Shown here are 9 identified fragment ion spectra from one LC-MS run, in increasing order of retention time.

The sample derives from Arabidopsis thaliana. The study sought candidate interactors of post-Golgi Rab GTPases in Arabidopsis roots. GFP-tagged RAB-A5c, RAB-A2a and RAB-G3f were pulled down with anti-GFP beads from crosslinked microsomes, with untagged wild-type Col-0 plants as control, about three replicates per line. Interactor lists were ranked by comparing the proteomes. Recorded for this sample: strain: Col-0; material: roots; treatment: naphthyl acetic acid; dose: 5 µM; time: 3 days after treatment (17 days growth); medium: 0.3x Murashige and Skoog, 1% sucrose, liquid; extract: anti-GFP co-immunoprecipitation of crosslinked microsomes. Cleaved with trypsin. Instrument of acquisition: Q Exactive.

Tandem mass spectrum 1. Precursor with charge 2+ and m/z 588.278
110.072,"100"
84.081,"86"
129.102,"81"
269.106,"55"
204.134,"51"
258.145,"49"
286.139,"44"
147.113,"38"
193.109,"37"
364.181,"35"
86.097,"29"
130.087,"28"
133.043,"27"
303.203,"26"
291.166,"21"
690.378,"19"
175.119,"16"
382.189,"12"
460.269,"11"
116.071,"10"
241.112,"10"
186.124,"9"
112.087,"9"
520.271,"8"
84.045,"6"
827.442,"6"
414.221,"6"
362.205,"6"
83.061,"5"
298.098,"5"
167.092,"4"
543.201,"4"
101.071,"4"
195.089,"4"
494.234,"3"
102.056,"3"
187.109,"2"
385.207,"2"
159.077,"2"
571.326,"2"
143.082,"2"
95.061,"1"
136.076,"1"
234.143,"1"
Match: STC(+57.02)HGISAASGK (prob. 99%)
PTMs: carbamidomethylation on C3
Theoretical neutral mass: 1174.5401 Da
Explained intensity: 65%
Backbone bonds with an ion: 9 of 11
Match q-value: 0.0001
Annotation: Imm-K-NH3 at 84.081, Imm-L/I at 86.097, Imm-H at 110.072, y1-H2O+ at 129.102, y1-NH3+ at 130.087, Imm-C(cam) at 133.043, y1+ at 147.113, y2-H2O+ at 186.124, y2-NH3+ at 187.109, y2+ at 204.134, internal GIS at 258.145, y3+ at 291.166, y4+ at 362.205, y9++ at 414.221, y10++ at 494.234, y6+ at 520.271, b5+ at 543.201, y8+ at 690.378, y9+ at 827.442

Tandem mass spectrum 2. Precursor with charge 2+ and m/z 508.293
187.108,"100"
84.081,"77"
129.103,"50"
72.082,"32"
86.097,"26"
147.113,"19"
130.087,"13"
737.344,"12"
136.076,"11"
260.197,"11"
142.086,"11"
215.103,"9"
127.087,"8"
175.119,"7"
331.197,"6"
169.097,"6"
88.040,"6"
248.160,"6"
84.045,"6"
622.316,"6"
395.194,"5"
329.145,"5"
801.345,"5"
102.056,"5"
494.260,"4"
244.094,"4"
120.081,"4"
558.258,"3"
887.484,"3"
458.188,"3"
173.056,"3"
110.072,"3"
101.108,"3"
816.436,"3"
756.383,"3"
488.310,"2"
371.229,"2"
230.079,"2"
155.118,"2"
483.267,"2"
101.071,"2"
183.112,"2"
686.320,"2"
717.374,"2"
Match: KAVNDVEIK (prob. 99%)
PTMs: none
Theoretical neutral mass: 1014.5710 Da
Explained intensity: 55%
Backbone bonds with an ion: 6 of 8
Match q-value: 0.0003
Annotation: Imm-V at 72.082, Imm-E-H2O at 84.045, Imm-K-NH3 at 84.081, Imm-L/I at 86.097, Imm-D at 88.040, a1+ at 101.108, Imm-E at 102.056, y1-H2O+ at 129.103, y1-NH3+ at 130.087, y1+ at 147.113, b2-NH3+ at 183.112, y2+ at 260.197, internal VND at 329.145, y3-H2O+ at 371.229, y4+ at 488.310, y6+ at 717.374, b7+ at 756.383, y7+ at 816.436, y8+ at 887.484
Probably co-isolated: DVDGAYM(+15.99)TK, 2+, precursor 508.22. Ions: b2+ at 215.103, y2+ at 248.160, y3+ at 395.194, b5+ at 458.188, y4+ at 558.258, y6+ at 686.320, y7+ at 801.345

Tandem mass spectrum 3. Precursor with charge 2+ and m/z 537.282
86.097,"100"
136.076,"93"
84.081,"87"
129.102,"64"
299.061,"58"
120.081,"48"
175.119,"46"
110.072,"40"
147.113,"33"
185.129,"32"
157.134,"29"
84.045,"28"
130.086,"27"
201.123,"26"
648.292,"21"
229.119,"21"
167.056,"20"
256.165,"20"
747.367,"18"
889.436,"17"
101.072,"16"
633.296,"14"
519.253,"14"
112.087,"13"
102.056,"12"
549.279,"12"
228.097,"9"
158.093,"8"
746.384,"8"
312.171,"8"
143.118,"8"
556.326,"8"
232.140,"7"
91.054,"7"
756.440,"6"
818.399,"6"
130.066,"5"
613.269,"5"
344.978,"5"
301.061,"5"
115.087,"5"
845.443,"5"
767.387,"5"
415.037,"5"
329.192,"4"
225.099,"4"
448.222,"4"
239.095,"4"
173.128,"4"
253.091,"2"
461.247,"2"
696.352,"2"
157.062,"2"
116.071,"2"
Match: ALAAVEASEGR (prob. 99%)
PTMs: none
Theoretical neutral mass: 1072.5513 Da
Explained intensity: 35%
Backbone bonds with an ion: 7 of 10
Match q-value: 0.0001
Annotation: Imm-E-H2O at 84.045, Imm-L/I at 86.097, Imm-E at 102.056, Imm-R-NH3 at 112.087, a2+ at 157.134, y1-NH3+ at 158.093, y1+ at 175.119, b2+ at 185.129, y2+ at 232.140, b3+ at 256.165, y5+ at 519.253, y6+ at 648.292, y7+ at 747.367, y8+ at 818.399, y9+ at 889.436

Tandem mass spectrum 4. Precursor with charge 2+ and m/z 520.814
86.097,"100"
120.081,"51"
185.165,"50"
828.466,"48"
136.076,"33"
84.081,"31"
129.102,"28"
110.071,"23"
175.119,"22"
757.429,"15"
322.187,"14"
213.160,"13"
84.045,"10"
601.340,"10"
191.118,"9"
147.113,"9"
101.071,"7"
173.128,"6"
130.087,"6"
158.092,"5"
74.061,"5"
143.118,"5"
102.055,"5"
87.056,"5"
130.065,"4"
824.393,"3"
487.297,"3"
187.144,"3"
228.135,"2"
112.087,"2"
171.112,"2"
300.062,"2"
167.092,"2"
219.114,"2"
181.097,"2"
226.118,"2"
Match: LVAGVNAQLR (prob. 99%)
PTMs: none
Theoretical neutral mass: 1039.6138 Da
Explained intensity: 56%
Backbone bonds with an ion: 5 of 9
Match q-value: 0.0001
Annotation: Imm-Q-NH3 at 84.045, Imm-L/I at 86.097, Imm-N at 87.056, Imm-Q at 101.071, Imm-R-NH3 at 112.087, internal VA-CO at 143.118, y1-NH3+ at 158.092, internal VA at 171.112, y1+ at 175.119, a2+ at 185.165, b2+ at 213.160, internal VAG at 228.135, y4+ at 487.297, y5+ at 601.340, y7+ at 757.429, y8+ at 828.466

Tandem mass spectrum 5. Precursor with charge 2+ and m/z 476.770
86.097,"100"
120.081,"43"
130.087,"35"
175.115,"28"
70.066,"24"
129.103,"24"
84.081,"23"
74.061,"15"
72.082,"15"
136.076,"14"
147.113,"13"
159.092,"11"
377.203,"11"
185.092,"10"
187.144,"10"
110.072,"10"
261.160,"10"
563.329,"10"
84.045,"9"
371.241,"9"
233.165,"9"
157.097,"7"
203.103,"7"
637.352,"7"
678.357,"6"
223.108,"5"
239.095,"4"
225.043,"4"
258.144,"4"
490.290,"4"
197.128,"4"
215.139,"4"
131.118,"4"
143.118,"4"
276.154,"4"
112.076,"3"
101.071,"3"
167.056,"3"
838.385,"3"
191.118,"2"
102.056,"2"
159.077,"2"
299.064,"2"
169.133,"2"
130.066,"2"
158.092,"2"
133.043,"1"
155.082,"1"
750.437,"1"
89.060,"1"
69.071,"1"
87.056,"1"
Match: TTLFLTEK (prob. 99%)
PTMs: none
Theoretical neutral mass: 951.5277 Da
Explained intensity: 65%
Backbone bonds with an ion: 6 of 7
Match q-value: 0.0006
Annotation: a1+ at 74.061, Imm-E-H2O at 84.045, Imm-K-NH3 at 84.081, Imm-L/I at 86.097, Imm-E at 102.056, Imm-F at 120.081, y1-H2O+ at 129.103, y1-NH3+ at 130.087, y1+ at 147.113, b2-H2O+ at 185.092, internal TL-CO at 187.144, internal TL-H2O at 197.128, b2+ at 203.103, internal TL at 215.139, internal LF-CO at 233.165, y2-H2O+ at 258.144, internal LF at 261.160, y2+ at 276.154, y3+ at 377.203, y4+ at 490.290, y5+ at 637.352, y6+ at 750.437

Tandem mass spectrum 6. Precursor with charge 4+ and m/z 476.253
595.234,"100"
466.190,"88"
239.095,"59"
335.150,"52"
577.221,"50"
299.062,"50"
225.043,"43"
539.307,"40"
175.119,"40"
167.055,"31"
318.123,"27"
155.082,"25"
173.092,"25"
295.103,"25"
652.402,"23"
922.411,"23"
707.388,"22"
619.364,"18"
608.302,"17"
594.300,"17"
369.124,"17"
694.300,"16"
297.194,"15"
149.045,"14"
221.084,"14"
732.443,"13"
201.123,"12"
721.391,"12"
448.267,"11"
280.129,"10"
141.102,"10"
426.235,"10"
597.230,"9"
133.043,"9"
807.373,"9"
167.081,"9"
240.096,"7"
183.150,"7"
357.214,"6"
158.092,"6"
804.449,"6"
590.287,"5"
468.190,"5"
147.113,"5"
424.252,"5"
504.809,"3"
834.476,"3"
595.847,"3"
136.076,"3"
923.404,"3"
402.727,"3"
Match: EAPAKEILKDLVEMC(+57.02)R (prob. 99%)
PTMs: carbamidomethylation on C15
Theoretical neutral mass: 1900.9751 Da
Explained intensity: 56%
Backbone bonds with an ion: 7 of 15
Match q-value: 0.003
Annotation: Imm-C(cam) at 133.043, y1-NH3+ at 158.092, a2+ at 173.092, y1+ at 175.119, b3-H2O+ at 280.129, internal PAK at 297.194, y2-NH3+ at 318.123, y2+ at 335.150, internal LKD at 357.214, y10+++ at 426.235, y3+ at 466.190, b10-H2O++ at 539.307, y4-H2O+ at 577.221, y4+ at 595.234, b11-H2O++ at 595.847, b6-H2O+ at 608.302, internal PAKEIL at 652.402, y5+ at 694.300, b7-H2O+ at 721.391, b8-H2O+ at 834.476, y7+ at 922.411

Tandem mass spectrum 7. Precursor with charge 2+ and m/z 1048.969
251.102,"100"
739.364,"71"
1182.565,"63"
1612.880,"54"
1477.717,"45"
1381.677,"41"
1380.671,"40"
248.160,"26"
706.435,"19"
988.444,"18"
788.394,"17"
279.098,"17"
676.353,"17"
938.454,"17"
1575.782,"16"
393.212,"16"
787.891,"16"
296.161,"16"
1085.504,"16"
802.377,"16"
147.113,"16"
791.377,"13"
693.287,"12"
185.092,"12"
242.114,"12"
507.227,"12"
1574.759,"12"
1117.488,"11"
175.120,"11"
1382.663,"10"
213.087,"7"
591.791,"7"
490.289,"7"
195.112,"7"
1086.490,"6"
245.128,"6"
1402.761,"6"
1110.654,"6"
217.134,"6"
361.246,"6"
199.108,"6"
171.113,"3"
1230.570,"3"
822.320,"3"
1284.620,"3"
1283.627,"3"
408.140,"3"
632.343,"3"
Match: DYEDPPPTPFFDADELTK (prob. 99%)
PTMs: none
Theoretical neutral mass: 2095.9262 Da
Explained intensity: 77%
Backbone bonds with an ion: 15 of 17
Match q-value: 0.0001
Annotation: y1+ at 147.113, internal PT-CO at 171.113, internal DP-CO at 185.092, internal PP at 195.112, internal PT at 199.108, internal DP at 213.087, internal PF-CO at 217.134, internal PF at 245.128, y2+ at 248.160, a2+ at 251.102, b2+ at 279.098, internal PPT at 296.161, y3+ at 361.246, internal PPPT at 393.212, b3+ at 408.140, y4+ at 490.289, internal PFFD at 507.227, y10++ at 591.791, y6+ at 676.353, internal PFFDAD at 693.287, y13++ at 739.364, y14++ at 787.891, y14++ isotope at 788.394, y7+ at 791.377, y8+ at 938.454, y9+ at 1085.504, y10+ at 1182.565, y11+ at 1283.627, y11+ isotope at 1284.620, y12+ at 1380.671, y12+ isotope at 1381.677, y13+ at 1477.717, y14+ at 1574.759

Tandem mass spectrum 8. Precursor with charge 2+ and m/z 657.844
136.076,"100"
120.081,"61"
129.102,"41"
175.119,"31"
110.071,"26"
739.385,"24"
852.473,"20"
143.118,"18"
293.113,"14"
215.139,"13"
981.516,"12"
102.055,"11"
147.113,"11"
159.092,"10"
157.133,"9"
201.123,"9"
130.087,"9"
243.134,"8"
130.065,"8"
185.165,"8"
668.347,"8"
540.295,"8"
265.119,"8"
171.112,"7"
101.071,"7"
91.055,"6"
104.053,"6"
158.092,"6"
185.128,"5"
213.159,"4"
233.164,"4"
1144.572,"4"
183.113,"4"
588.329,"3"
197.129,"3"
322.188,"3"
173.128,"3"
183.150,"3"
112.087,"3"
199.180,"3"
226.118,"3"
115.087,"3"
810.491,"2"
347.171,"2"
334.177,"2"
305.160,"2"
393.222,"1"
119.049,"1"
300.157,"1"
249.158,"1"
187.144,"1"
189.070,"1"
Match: GLYELAQFAFR (prob. 99%)
PTMs: none
Theoretical neutral mass: 1313.6768 Da
Explained intensity: 69%
Backbone bonds with an ion: 9 of 10
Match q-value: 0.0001
Annotation: Imm-Q at 101.071, Imm-E at 102.055, Imm-R-NH3 at 112.087, Imm-F at 120.081, Imm-Y at 136.076, a2+ at 143.118, internal LA-CO at 157.133, y1-NH3+ at 158.092, b2+ at 171.112, y1+ at 175.119, internal LA at 185.128, internal EL-CO at 215.139, internal EL at 243.134, internal YE-CO at 265.119, internal YE at 293.113, y2-NH3+ at 305.160, y2+ at 322.188, b3+ at 334.177, internal AQF at 347.171, y3+ at 393.222, y4+ at 540.295, y5+ at 668.347, y6+ at 739.385, y7+ at 852.473, y8+ at 981.516, y9+ at 1144.572

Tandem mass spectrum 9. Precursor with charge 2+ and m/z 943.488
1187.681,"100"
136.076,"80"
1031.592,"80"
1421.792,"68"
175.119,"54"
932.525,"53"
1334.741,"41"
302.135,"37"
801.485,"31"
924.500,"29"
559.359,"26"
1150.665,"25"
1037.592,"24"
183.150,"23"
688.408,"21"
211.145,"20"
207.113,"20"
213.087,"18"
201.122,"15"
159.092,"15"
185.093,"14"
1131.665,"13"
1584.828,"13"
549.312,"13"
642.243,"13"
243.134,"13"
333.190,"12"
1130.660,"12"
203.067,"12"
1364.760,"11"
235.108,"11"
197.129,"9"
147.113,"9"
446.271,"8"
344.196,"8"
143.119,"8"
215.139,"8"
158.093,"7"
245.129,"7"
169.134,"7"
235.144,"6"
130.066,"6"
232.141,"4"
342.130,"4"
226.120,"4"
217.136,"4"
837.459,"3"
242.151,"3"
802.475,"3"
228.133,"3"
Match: SDVYSFGVVMLELLTGR (prob. 99%)
PTMs: none
Theoretical neutral mass: 1884.9655 Da
Explained intensity: 71%
Backbone bonds with an ion: 15 of 16
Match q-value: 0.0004
Annotation: Imm-Y at 136.076, y1-NH3+ at 158.093, y1+ at 175.119, internal LT-H2O at 197.129, b2+ at 203.067, internal SF-CO at 207.113, internal LT at 215.139, y2+ at 232.141, internal SF at 235.108, internal LE at 243.134, b3+ at 302.135, y3+ at 333.190, y4+ at 446.271, y5+ at 559.359, y6+ at 688.408, y7+ at 801.485, y8+ at 932.525, y9+ at 1031.592, y10+ at 1130.660, y10+ isotope at 1131.665, y11+ at 1187.681, y12+ at 1334.741, y13+ at 1421.792, y14+ at 1584.828